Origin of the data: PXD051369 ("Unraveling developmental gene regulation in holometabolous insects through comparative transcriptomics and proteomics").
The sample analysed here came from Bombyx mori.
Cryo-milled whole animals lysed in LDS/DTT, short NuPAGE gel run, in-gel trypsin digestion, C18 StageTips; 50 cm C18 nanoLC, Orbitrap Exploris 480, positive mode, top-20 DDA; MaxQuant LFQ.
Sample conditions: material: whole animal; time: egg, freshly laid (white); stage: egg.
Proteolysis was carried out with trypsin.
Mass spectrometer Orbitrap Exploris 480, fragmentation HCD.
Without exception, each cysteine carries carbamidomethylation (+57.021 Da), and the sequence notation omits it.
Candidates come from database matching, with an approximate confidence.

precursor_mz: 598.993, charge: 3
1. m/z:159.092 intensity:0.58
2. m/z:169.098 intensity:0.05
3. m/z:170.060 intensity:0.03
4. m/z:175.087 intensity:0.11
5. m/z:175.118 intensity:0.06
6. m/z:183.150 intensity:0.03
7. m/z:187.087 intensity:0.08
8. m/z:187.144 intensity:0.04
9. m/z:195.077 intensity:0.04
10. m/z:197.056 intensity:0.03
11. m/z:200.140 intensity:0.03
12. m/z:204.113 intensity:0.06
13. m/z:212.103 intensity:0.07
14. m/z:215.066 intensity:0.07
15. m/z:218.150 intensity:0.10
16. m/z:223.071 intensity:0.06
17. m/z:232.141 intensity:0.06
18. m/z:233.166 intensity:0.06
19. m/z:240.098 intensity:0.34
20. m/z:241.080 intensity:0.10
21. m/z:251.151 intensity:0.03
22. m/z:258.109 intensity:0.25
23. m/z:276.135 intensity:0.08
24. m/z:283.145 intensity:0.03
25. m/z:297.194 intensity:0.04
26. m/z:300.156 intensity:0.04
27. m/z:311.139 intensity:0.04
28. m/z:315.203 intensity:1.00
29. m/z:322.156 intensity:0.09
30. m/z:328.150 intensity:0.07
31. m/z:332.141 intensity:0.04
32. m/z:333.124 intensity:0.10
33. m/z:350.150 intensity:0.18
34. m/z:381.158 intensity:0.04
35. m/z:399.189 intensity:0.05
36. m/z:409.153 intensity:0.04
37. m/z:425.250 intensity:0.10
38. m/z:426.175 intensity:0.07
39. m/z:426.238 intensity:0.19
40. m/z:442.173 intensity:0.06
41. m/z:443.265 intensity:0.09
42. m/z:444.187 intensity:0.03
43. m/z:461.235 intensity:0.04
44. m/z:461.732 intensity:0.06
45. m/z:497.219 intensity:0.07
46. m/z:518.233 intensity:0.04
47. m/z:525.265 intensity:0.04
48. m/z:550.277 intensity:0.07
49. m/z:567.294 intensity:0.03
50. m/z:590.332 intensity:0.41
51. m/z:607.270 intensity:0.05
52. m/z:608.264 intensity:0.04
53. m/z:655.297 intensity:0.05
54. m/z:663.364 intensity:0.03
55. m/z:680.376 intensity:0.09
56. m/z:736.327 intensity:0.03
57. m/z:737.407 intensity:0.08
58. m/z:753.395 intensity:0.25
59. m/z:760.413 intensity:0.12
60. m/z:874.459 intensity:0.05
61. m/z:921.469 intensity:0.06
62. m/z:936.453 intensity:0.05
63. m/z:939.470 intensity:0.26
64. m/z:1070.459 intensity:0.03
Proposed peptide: LHTTNLLQNPINFNR
Confidence in the match: 90%
Calculated monoisotopic mass: 1793.9537 Da; Bonds covered: 8 of 14; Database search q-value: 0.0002; Protein: Uncharacterized protein (A0A8R2DLR8); Location: 959-973
Peak assignments:
* 175.118 = y1
* 251.151 = b2
* 550.277 = y4
* 567.294 = b5
* 663.364 = y5
* 680.376 = b6
* 760.413 = y6
* 874.459 = y7